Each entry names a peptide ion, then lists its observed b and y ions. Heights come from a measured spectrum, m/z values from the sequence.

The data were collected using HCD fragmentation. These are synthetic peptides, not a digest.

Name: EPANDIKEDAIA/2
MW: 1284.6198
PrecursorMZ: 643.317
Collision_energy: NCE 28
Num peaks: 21
203.139 100 y2
227.103 10 b2
274.176 3 y3
298.140 6 b3
412.183 3 b4
449.219 3 b8++
506.733 3 b9++
527.210 6 b5
542.251 26 b10++
578.796 39 y11++
598.793 19 b11++
640.294 32 b6
646.341 32 y6
759.425 23 y7
768.389 10 b7
874.452 23 y8
897.431 6 b8
988.495 23 y9
1012.458 10 b9
1059.532 19 y10
1083.495 65 b10

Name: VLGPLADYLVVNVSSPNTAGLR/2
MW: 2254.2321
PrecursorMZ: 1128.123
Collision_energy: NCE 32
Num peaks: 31
175.119 10 y1
213.160 4 b2
270.181 4 b3
288.203 2 y2
345.224 12 y3
367.234 5 b4
416.262 7 y4
480.318 6 b5
517.309 3 y5
551.355 13 b6
631.352 4 y6
657.362 2 y13++
666.382 9 b7
728.405 45 y7
815.437 33 y8
829.445 27 b8
902.469 75 y9
942.529 18 b9
1001.537 28 y10
1041.598 10 b10
1115.580 84 y11
1140.666 3 b11
1214.649 100 y12
1254.709 2 b12
1313.717 66 y13
1353.778 3 b13
1426.801 33 y14
1589.865 20 y15
1704.891 24 y16
1775.929 11 y17
1889.013 2 y18

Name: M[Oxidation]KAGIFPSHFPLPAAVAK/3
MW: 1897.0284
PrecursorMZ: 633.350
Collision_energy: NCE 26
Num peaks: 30
147.113 7 y1
218.150 8 y2
276.138 12 b2
317.218 1 y3
347.175 9 b3
383.745 4 y8++
457.279 2 y9++
493.250 48 b9++
517.280 4 b5
525.808 6 y10++
556.345 14 y6
566.784 56 b10++
615.310 1 b11++
617.851 13 y12++
664.349 9 b6
669.429 1 y7
671.852 5 b12++
691.385 11 y13++
755.897 5 b14++
761.401 1 b7
766.482 100 y8
776.438 25 y15++
791.416 11 b15++
811.956 39 y16++
840.950 5 b16++
848.433 8 b8
876.004 4 y17++
913.551 20 y9
985.492 4 b9
1050.609 1 y10

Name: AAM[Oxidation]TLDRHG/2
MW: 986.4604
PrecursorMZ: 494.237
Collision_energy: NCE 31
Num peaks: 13
143.081 37 b2
213.098 12 y2
290.117 15 b3
349.683 7 y6++
369.199 30 y3
423.200 78 y7++
456.721 8 b8++
458.719 45 y8++
484.226 46 y4
597.310 43 y5
698.358 100 y6
775.377 8 b7
845.393 20 y7

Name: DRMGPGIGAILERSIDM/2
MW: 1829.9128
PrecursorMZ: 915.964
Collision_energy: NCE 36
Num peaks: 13
265.085 7 y2
272.135 10 b2
403.176 3 b3
621.302 10 y5
683.867 10 b13++
727.383 10 b14++
783.925 21 b15++
841.438 100 b16++
855.414 7 b9
858.450 69 y16++
863.429 3 y7
968.498 7 b10
1104.572 7 y10